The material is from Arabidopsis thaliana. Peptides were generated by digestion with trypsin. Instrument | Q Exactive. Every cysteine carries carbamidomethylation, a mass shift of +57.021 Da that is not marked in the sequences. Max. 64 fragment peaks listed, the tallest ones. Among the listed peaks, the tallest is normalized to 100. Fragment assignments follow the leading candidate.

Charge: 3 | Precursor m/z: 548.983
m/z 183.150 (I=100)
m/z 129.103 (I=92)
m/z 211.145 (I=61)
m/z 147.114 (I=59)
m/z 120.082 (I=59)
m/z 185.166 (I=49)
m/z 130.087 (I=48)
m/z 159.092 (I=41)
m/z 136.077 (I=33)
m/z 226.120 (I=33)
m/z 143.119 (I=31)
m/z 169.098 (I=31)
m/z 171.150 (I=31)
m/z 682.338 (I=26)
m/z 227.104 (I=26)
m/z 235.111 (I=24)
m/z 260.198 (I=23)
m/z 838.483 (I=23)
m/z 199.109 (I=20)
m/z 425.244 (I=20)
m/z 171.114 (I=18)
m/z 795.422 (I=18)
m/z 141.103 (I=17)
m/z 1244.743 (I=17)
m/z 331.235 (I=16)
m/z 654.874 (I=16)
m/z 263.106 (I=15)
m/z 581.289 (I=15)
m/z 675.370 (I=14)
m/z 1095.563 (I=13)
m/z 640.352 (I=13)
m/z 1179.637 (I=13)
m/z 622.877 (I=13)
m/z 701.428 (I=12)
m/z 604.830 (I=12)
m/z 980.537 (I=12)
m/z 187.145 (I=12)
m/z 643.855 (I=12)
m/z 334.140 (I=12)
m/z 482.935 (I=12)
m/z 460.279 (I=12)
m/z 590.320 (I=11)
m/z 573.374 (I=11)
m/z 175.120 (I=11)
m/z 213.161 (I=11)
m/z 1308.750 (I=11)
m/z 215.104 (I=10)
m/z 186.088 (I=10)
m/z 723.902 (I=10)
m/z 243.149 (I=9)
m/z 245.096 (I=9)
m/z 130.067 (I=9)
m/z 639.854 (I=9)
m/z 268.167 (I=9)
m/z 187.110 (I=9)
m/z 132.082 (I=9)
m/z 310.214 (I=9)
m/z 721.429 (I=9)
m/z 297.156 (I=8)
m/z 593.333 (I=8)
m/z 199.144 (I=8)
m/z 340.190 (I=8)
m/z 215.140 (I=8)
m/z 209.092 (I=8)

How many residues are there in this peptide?
15 residues long.

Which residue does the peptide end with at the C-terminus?
It is lysine (K).

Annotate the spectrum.
y1 +K at 147.114 | y2 +L at 260.198 | y5 +DAF at 593.333 | y6 +K at 721.429 | y10 at 1179.637 | y10^2+ at 590.320 | y11^2+ +V at 639.854 | y12^2+ +A at 675.370 | y13^2+ +P at 723.902 | y13^3+ at 482.935 | b2 +VV at 199.144 | y1-H2O at 129.103 | y1-NH3 at 130.087 | a2 at 171.150 | internal-VPA at 268.167 | internal-DAF at 334.140 | imm F at 120.082 | y11^2+ isotope at 640.352

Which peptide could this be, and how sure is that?
VVPAVSEELKDAFLK - 99%